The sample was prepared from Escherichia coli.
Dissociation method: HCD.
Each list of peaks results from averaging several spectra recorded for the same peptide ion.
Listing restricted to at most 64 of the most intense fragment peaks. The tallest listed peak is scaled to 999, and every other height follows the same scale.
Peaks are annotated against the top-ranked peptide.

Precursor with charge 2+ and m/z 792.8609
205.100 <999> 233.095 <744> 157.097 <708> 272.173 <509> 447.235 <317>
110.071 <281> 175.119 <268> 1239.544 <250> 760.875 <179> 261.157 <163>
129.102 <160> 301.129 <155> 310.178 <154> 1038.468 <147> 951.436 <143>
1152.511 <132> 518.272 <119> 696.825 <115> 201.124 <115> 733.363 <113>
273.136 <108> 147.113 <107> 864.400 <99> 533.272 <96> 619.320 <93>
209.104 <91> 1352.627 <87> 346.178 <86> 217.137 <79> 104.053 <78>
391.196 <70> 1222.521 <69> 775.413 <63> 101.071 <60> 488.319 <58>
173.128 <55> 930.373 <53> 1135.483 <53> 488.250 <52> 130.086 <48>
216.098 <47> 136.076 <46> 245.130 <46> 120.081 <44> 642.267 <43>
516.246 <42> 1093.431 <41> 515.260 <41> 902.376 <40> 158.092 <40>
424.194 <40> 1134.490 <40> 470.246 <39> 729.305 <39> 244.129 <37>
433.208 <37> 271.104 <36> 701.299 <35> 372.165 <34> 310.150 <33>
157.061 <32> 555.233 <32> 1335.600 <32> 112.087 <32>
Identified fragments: y1 = 147.11 | y2 = 310.18 | y3 = 447.24 | y4 = 518.27 | y5 = 619.32 | y6 = 733.36 | y7 = 864.40 | y8 = 951.44 | y9 = 1038.47 | y10 = 1152.51 | y11 = 1239.54 | y12 = 1352.63 | b2 = 233.10 | b3 = 346.18 | b4 = 433.21 | y1-H2O = 129.10 | y1-NH3 = 130.09 | y7-NH3^2 = 424.19 | y10-H2O = 1134.49 | y10-NH3 = 1135.48 | y11-NH3 = 1222.52 | y12-NH3 = 1335.60 | a2 = 205.10 | internal-LS-CO = 173.13 | internal-LS = 201.12 | internal-AH = 209.10 | internal-NT = 216.10 | internal-ML-CO = 217.14 | internal-ML = 245.13 | internal-HY-CO = 273.14 | internal-HY = 301.13 | internal-TAH = 310.15 | internal-AHY = 372.17 | immonium M = 104.05 | immonium H = 110.07 | immonium Y = 136.08
Possible identities: {"TMLSNSSMNTAHYK": "99%"}
Chemical formula: C65H105N19O23S2; Cleavages seen: 12 of 13; Protein: Periplasmic oligopeptide-binding protein OppA (oppA, P23843); Position in protein: 455-468; Species: Escherichia coli